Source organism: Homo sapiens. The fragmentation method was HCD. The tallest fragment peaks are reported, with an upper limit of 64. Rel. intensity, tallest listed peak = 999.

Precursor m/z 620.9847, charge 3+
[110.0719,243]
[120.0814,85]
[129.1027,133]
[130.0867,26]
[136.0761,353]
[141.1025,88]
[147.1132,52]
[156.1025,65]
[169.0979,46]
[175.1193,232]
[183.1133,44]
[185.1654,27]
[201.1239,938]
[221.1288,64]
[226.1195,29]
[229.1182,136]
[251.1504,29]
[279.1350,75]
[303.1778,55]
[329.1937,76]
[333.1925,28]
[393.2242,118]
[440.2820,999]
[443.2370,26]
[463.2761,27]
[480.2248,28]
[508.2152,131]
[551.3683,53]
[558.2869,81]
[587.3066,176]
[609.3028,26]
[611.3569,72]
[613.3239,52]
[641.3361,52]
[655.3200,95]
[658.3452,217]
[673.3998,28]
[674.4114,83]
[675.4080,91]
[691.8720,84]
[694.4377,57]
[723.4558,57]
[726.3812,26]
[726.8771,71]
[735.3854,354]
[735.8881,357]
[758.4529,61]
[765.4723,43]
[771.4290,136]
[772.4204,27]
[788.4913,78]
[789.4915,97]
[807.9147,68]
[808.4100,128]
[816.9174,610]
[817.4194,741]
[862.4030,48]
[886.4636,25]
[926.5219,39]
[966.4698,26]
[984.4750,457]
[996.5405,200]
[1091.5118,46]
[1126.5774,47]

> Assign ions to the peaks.
175.12 [y1] | 303.18 [y2] | 587.31 [y4] | 658.35 [y5] | 771.43 [y6] | 996.54 [y8] | 691.87 [y11^2+] | 735.39 [y12^2+] | 816.92 [y13^2+] | 229.12 [b2] | 726.38 [y12-18^2+] | 726.88 [y12-17^2+] | 807.91 [y13-18^2+] | 808.41 [y13-17^2+] | 201.12 [a2] | 226.12 [internal-PQ] | 110.07 [Imm-H] | 120.08 [Imm-F] | 136.08 [Imm-Y] | 735.89 [y12^2+ M+1] | 817.42 [y13^2+ M+1]

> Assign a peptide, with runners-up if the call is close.
1) DIYSTREPQLAFHQR (99%)

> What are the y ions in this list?
y1, y2, y4, y5, y6, y8, y11, y12 and y13.

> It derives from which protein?
26S proteasome non-ATPase regulatory subunit 3 (PSMD3, O43242), residues 465 to 479.

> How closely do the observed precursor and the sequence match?
That is an error of +2.4 ppm, since the calculated m/z is 620.9832.

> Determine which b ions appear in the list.
b2.